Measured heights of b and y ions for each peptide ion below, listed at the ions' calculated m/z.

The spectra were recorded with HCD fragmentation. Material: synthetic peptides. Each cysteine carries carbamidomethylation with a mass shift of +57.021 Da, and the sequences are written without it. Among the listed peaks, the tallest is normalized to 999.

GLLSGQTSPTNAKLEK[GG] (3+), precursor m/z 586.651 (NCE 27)
171.11[500][b(2)] 261.16[320][y(1)]
284.20[320][b(3)] 371.23[160][b(4)]
390.20[70][y(2)] 503.28[110][y(3)]
507.78[679][y(8) 2+] 551.30[230][y(9) 2+]
601.82[130][y(10) 2+] 628.34[40][b(13) 2+]
631.38[180][y(4)] 657.36[200][b(7)]
665.85[130][y(11) 2+] 694.36[310][y(12) 2+]
702.41[150][y(5)] 737.88[809][y(13) 2+]
744.39[30][b(8)] 749.40[20][b(15) 2+]
794.42[450][y(14) 2+] 816.46[220][y(6)]
917.51[120][y(7)] 1014.56[999][y(8)]
1101.59[290][y(9)] 1127.57[40][b(12)]
1202.64[180][y(10)]

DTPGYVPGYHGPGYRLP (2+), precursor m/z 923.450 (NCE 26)
217.08[20][b(2)] 371.16[60][b(4)]
385.26[30][y(3)] 534.22[150][b(5)]
607.31[480][y(11) 2+] 633.29[160][b(6)]
656.84[140][y(12) 2+] 702.39[60][y(6)]
738.38[30][y(13) 2+] 759.41[150][y(7)]
766.89[20][y(14) 2+] 809.38[20][b(15) 2+]
815.41[999][y(15) 2+] 865.94[370][y(16) 2+]
896.47[110][y(8)] 950.43[20][b(9)]
1059.54[20][y(9)] 1087.48[50][b(10)]
1116.56[30][y(10)] 1144.51[30][b(11)]
1213.61[659][y(11)] 1312.68[70][y(12)]

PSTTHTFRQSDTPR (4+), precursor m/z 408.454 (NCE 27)
175.12[50][y(1)] 185.09[60][b(2)]
262.63[120][b(5) 2+] 272.17[90][y(2)]
286.14[20][b(3)] 313.15[20][b(6) 2+]
373.22[270][y(3)] 387.19[30][b(4)]
415.54[250][y(10) 3+] 420.20[50][b(11) 3+]
430.22[60][y(7) 2+] 449.23[180][y(11) 3+]
464.74[10][b(8) 2+] 482.91[170][y(12) 3+]
486.23[20][b(13) 3+] 488.25[60][y(4)]
503.76[350][y(8) 2+] 511.92[999][y(13) 3+]
524.25[30][b(5)] 554.28[889][y(9) 2+]
575.28[50][y(5)] 622.81[290][y(10) 2+]
629.79[20][b(11) 2+] 673.33[290][y(11) 2+]
703.34[50][y(6)] 723.86[20][y(12) 2+]

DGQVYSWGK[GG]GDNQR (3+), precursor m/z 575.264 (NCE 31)
173.06[300][b(2)] 175.12[100][y(1)]
295.14[30][y(5) 2+] 301.11[609][b(3)]
303.18[40][y(2)] 400.18[130][b(4)]
416.21[150][y(6) 2+] 417.22[260][y(3)]
444.72[240][y(7) 2+] 532.25[130][y(4)]
537.76[400][y(8) 2+] 563.25[20][b(5)]
581.27[350][y(9) 2+] 589.27[999][y(5)]
654.29[110][b(11) 2+] 662.81[380][y(10) 2+]
712.34[160][y(11) 2+] 831.41[180][y(6)]
888.43[709][y(7)] 1074.51[120][y(8)]
1161.54[130][y(9)]